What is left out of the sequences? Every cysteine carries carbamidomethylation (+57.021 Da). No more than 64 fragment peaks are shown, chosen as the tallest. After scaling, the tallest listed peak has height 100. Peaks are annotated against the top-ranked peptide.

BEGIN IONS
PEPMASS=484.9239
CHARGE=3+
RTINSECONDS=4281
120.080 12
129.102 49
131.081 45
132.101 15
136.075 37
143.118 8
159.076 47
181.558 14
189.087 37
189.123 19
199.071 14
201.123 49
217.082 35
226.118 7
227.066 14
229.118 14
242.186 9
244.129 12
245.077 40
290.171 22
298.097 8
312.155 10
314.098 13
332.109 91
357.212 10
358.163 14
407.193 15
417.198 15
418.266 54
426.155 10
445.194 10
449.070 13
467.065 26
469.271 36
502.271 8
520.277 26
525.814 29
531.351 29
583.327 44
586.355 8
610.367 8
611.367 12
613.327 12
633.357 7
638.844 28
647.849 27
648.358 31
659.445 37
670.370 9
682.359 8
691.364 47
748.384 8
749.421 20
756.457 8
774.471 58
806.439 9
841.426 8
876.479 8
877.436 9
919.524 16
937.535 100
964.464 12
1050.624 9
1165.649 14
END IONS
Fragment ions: 937.535: y8, 332.109: internal SED, 774.471: y7, 418.266: y4, 201.123: y4-NH3++, 691.364: y12++, 159.076: b2, 131.081: a2, 583.327: y10++, 245.077: internal ED, 659.445: y6, 136.075: imm Y, 189.087: internal SE-CO, 469.271: y8++, 217.082: internal SE, 531.351: y5, 525.814: y9++, 638.844: y11-H2O++, 647.849: y11++, 520.277: internal IYDK, 290.171: y3, 189.123: y2, 919.524: y8-H2O, 132.101: y1, 407.193: internal YDK, 199.071: internal SE-H2O, 229.118: internal DI, 1165.649: y10, 358.163: internal EDI, 227.066: internal ED-H2O, 314.098: internal SED-H2O, 244.129: internal DK, 357.212: internal DKI, 445.194: internal SEDI, 242.186: internal KI, 1050.624: y9, 682.359: y12-H2O++, 756.457: y7-H2O
Match: ASEDIYDKIKTGL (prob. 0.99)
Precursor error: -0.6 ppm | Explained intensity: 77% | Bond coverage: 12 of 12 | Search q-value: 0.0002 | From protein: Very-long-chain 3-oxoacyl-CoA reductase (HSD17B12, Q53GQ0) | Residues: 110-122 | Measured neutral mass: 1451.750 Da | Residues whose order the peaks leave open: none

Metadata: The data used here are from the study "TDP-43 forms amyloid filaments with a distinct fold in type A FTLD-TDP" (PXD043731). The sample derives from Homo sapiens. The proteins had been digested by chymotrypsin. MS/MS on Orbitrap Eclipse, fragmentation by HCD.